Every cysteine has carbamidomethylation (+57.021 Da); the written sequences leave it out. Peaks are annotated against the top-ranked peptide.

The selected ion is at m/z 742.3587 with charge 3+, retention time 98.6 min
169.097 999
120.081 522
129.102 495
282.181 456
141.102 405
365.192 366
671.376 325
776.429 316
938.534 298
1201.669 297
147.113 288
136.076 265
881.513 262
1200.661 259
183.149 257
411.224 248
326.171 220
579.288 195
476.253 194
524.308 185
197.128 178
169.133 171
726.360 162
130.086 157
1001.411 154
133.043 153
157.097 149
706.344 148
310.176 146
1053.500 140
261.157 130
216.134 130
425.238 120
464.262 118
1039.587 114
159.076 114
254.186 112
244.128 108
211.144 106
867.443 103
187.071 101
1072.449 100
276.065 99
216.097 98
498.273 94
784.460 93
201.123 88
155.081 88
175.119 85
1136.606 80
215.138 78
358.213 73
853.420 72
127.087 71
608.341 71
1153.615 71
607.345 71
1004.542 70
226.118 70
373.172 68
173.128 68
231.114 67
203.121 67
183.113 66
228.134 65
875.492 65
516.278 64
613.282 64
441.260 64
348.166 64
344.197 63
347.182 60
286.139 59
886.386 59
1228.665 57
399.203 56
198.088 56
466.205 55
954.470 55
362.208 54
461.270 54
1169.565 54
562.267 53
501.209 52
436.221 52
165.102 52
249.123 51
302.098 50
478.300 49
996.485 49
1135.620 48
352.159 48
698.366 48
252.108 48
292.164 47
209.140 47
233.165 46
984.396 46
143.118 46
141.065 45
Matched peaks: {"120.081": "imm(F)", "129.102": "y_1-18", "130.086": "y_1-17", "133.043": "imm(C(cam))", "136.076": "imm(Y)", "147.113": "y_1", "228.134": "b_2", "292.164": "y_2-18", "310.176": "y_2", "344.197": "internal FLT-18", "347.182": "b_3-18", "348.166": "b_3-17", "352.159": "internal HVD", "358.213": "internal PIF", "362.208": "internal FLT", "365.192": "b_3", "411.224": "y_3", "441.260": "y_7^2", "464.262": "b_4", "466.205": "internal NHVD", "501.209": "b_8^2", "524.308": "y_4", "562.267": "b_5-17", "579.288": "b_5", "671.376": "y_5", "698.366": "a_6", "726.360": "b_6", "784.460": "y_6", "881.513": "y_7", "886.386": "b_7", "938.534": "y_8", "984.396": "b_8-17", "1001.411": "b_8", "1039.587": "y_9", "1072.449": "b_9", "1135.620": "y_10-18", "1136.606": "y_10-17", "1153.615": "y_10"}
Likeliest peptide: INHVDFCDANTGPIFLTYK (prob. 99%)
Molecular formula: C101H149N25O30S
Theoretical neutral mass: 2224.0623 Da
Cleavages seen: 17 of 18
Residues the ladder does not order: I1-N2

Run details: Proteolysis: trypsin. Which instrument and fragmentation? Q Exactive and HCD.